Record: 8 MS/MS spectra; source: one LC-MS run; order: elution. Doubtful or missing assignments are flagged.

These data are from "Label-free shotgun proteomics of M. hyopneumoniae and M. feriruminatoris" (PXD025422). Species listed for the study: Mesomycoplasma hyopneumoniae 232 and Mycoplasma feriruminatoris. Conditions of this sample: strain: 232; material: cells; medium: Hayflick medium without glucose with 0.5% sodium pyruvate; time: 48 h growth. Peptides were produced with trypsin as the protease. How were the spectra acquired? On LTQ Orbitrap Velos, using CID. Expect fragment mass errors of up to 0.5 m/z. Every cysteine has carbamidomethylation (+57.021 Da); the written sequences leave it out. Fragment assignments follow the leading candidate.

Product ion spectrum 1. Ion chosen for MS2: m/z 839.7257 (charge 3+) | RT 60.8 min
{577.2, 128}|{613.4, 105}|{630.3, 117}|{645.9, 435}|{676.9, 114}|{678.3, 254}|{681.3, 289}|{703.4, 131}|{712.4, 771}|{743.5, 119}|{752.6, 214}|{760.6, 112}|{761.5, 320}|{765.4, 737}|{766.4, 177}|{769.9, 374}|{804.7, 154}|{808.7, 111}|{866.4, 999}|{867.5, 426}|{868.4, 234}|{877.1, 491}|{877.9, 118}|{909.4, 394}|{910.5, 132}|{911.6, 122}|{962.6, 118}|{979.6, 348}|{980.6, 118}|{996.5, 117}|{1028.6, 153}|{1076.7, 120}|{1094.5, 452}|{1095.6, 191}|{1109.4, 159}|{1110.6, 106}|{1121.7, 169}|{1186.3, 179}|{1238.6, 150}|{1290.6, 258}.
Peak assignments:
577.2 → y5
678.3 → y6
765.4 → y7
866.4 → y8
979.6 → y9
1094.5 → y10
761.5 → y14^2
909.4 → b8
996.5 → b9
1109.4 → b10
1238.6 → b11
676.9 → b12^2
712.4 → b13^2
769.9 → b14^2
877.1 → b16^2
1121.7 → b21^2
1186.3 → b22^2
703.4 → b13-H2O^2
1028.6 → b19^2 or y19-H2O^2
766.4 → y7 isotope
867.5 → y8 isotope
910.5 → b8 isotope
980.6 → y9 isotope
1095.6 → y10 isotope
1110.6 → b10 isotope
Top hit: DQAESHQISLENADLTSTN[Deamidated]SVEK
Probability correct: 0.95
Mods: deamidation on N19 | Molecular formula: C102H165N29O45 | Calculated monoisotopic mass: 2516.1514 Da | Error: +1.5 ppm | Observed mass: 2516.155 Da

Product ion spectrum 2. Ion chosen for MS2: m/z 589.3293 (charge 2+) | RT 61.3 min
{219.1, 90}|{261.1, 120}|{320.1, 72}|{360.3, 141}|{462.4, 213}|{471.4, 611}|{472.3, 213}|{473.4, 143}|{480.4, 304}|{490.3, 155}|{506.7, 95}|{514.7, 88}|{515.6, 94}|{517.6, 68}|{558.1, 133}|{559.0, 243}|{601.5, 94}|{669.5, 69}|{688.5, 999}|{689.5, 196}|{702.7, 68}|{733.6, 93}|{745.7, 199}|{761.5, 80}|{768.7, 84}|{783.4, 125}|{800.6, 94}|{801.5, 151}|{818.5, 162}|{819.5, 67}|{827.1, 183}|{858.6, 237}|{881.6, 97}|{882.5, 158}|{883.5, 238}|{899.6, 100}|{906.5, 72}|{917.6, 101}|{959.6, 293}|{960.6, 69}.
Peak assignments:
261.1 → y2
360.3 → y3
473.4 → y4
601.5 → y5
688.5 → y6
801.5 → y7
858.6 → y8
959.6 → y9
480.4 → y9^2
219.1 → b2
320.1 → b3
490.3 → b5
818.5 → b8
917.6 → b9
471.4 → y9-H2O^2
800.6 → b8-H2O
899.6 → b9-H2O
689.5 → y6 isotope
819.5 → b8 isotope
960.6 → y9 isotope
Top hit: FATGISQIVNK
Probability correct: 0.99
Mods: none | Molecular formula: C53H88N14O16 | Calculated monoisotopic mass: 1176.6503 Da | Error: -5.3 ppm | Observed mass: 1176.644 Da

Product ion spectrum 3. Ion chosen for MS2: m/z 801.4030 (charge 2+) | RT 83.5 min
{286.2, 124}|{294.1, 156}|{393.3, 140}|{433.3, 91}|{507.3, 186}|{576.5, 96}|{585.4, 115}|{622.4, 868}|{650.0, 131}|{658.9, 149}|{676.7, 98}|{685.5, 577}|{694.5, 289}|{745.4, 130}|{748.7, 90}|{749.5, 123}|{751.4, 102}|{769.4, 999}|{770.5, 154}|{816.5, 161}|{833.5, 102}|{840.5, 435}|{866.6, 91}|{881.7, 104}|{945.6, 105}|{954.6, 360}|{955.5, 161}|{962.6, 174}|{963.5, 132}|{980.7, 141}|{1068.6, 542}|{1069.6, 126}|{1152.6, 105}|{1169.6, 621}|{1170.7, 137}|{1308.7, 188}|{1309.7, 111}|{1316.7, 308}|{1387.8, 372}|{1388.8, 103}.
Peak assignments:
294.1 → y2
393.3 → y3
507.3 → y4
622.4 → y5
769.4 → y6
840.5 → y7
954.6 → y8
1068.6 → y9
1169.6 → y10
585.4 → y10^2
1316.7 → y11
658.9 → y11^2
1387.8 → y12
694.5 → y12^2
286.2 → b3
433.3 → b4
833.5 → b8
1308.7 → b12
751.4 → y6-H2O
1152.6 → y10-NH3
576.5 → y10-H2O^2
650.0 → y11-H2O^2
685.5 → y12-H2O^2
745.4 → b7-NH3
816.5 → b8-NH3
962.6 → b9-H2O
770.5 → y6 isotope
955.5 → y8 isotope
1069.6 → y9 isotope
1170.7 → y10 isotope
1309.7 → b12 isotope
1388.8 → y12 isotope
Top hit: TIAFTNNAFN[Deamidated]NVFK
Probability correct: 0.80
Competing matches: TIAFTNNAFNN[Deamidated]VFK 0.15
Observed mass: 1600.791 Da

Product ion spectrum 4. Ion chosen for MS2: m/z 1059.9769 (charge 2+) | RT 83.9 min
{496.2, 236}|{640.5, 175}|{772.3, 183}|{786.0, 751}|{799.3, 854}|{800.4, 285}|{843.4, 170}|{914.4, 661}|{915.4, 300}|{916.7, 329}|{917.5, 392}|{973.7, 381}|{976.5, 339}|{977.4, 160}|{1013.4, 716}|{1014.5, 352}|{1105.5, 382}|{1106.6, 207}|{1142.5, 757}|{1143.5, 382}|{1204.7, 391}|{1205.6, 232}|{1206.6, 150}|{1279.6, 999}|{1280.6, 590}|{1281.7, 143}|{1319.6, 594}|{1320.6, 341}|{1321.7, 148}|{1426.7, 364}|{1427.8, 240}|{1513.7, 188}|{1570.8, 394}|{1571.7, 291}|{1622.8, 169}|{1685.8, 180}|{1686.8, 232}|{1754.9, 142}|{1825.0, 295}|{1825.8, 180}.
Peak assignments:
496.2 → y4
799.3 → y7
914.4 → y8
1013.4 → y9
1142.5 → y10
1279.6 → y11
640.5 → y11^2
1426.7 → y12
1513.7 → y13
1570.8 → y14
786.0 → y14^2
1685.8 → y15
843.4 → y15^2
973.7 → y17^2
976.5 → b9
1105.5 → b10
1204.7 → b11
1319.6 → b12
1622.8 → b15
1825.0 → b17
800.4 → y7 isotope
915.4 → y8 isotope
977.4 → b9 isotope
1014.5 → y9 isotope
1106.6 → b10 isotope
1143.5 → y10 isotope
1205.6 → b11 isotope
1280.6 → y11 isotope
1320.6 → b12 isotope
1427.8 → y12 isotope
1571.7 → y14 isotope
1686.8 → y15 isotope
1825.8 → b17 isotope
Top hit: ATLFDGSFHEVDSSEMAFK selected as M+1
Probability correct: 0.99
Mods: none | Molecular formula: C94H136N22O32S | Calculated monoisotopic mass: 2116.9412 Da | Observed mass: 2117.939 Da (M+1 peak)

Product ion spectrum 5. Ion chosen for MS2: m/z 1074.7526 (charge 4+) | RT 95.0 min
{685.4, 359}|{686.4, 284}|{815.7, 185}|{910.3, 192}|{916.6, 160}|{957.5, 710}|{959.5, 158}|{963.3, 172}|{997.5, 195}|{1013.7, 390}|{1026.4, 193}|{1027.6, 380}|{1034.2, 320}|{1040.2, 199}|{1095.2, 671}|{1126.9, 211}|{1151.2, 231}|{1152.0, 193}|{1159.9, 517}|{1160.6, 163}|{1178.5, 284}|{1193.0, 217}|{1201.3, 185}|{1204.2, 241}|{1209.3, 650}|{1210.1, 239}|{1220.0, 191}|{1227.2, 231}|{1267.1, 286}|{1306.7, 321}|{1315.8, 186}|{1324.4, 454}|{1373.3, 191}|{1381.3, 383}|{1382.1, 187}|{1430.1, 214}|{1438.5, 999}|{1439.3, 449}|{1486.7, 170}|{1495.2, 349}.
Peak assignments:
1027.6 → y9
957.5 → y17^2
1159.9 → y20^2
1267.1 → y22^2
1324.4 → y23^2
1381.3 → y24^2
1438.5 → y25^2
959.5 → y25^3
1495.2 → y26^2
1126.9 → y29^3
1204.2 → y32^3
685.4 → b6
916.6 → b9
1178.5 → b11
1306.7 → b12
1220.0 → b22^2
1151.2 → y20-H2O^2
1209.3 → b33^3 or y21^2
Top hit: RENEGVSSGFDQINNNDVEYIGNYIRPADGEGN[Deamidated]SFIFR selected as M+2
Probability correct: 0.60
Competing matches: RENEGVSSGFDQINNNDVEYIGN[Deamidated]YIRPADGEGNSFIFR selected as M+2 0.25
Observed mass: 4294.981 Da (M+2 peak)

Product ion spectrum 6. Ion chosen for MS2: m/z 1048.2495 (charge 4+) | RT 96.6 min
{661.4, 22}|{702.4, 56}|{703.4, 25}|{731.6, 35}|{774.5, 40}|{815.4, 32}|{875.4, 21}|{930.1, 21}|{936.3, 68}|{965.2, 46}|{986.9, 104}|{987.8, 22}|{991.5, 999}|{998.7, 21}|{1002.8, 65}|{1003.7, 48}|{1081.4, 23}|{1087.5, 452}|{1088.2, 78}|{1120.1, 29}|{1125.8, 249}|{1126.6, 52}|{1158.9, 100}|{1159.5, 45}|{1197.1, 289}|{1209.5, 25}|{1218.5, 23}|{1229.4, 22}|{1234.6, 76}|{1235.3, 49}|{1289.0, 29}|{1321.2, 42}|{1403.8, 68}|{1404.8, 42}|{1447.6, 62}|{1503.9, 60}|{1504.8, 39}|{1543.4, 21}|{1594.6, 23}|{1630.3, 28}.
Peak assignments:
661.4 → y5
774.5 → y6
1002.8 → y8
1218.5 → y10
731.6 → y13^2
1403.8 → y25^2
1447.6 → y26^2
1503.9 → y27^2
1630.3 → y30^2
1087.5 → y30^3
1125.8 → y31^3
1158.9 → y32^3
815.4 → b7
991.5 → b28^3
1594.6 → b30^2
1003.7 → y8 isotope
Top hit: LDPYLNVDPGVLSPYEHGEVFVTADGGETDLDLGHYER selected as M+1
Probability correct: 0.90
Mods: none | Molecular formula: C187H274N46O64 | Calculated monoisotopic mass: 4187.9600 Da | Observed mass: 4188.969 Da (M+1 peak)

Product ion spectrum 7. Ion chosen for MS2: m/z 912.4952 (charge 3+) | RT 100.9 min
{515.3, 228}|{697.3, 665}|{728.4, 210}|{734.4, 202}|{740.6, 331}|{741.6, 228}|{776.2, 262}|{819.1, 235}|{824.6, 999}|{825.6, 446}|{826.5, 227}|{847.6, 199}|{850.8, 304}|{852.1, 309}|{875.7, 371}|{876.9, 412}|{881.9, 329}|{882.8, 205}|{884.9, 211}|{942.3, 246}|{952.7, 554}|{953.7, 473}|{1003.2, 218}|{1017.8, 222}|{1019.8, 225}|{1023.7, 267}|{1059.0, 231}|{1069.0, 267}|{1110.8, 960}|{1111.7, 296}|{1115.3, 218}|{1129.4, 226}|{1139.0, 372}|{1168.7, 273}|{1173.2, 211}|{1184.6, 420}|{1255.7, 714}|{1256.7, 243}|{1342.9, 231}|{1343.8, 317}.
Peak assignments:
824.6 → y7
952.7 → y8
697.3 → y12^2
740.6 → y13^2
776.2 → y14^2
1184.6 → b11
1255.7 → b12
1342.9 → b13
515.3 → y4 or b5
1110.8 → y20^2 or b21^2
825.6 → y7 isotope
1256.7 → b12 isotope
Top hit: ADLSQSAREILASPDEVQPVINILR selected as M+1
Probability correct: 0.60
Competing matches: ADLSQSAREILASPDEVQPVIN[Deamidated]ILR 0.20; ADLSQSAREILASPDEVQ[Deamidated]PVINILR 0.05
Observed mass: 2734.464 Da (M+1 peak)

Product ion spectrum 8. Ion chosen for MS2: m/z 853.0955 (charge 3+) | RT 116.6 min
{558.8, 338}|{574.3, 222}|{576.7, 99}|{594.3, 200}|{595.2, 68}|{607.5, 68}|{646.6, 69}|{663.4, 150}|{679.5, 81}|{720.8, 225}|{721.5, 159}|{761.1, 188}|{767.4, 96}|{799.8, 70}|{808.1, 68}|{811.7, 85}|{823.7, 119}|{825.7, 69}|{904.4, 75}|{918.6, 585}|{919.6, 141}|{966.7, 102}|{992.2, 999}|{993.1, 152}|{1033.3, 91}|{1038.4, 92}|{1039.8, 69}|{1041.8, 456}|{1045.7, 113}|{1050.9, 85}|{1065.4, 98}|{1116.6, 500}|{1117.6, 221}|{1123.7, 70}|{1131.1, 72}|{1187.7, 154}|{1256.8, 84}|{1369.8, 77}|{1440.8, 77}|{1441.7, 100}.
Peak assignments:
663.4 → y6
1116.6 → y10
558.8 → y10^2
1187.7 → y11
594.3 → y11^2
679.5 → y13^2
761.1 → y14^2
918.6 → y17^2
992.2 → y18^2
1041.8 → y19^2
574.3 → b5
721.5 → b6
1256.8 → b11
1369.8 → b12
1440.8 → b13
720.8 → b13^2
825.7 → y15-H2O^2
1117.6 → y10 isotope
Top hit: FDLVVFPAFYGIAPDIQGENSEK selected as M+1
Probability correct: 0.90
Mods: none | Molecular formula: C120H174N26O36 | Calculated monoisotopic mass: 2555.2584 Da | Observed mass: 2556.265 Da (M+1 peak)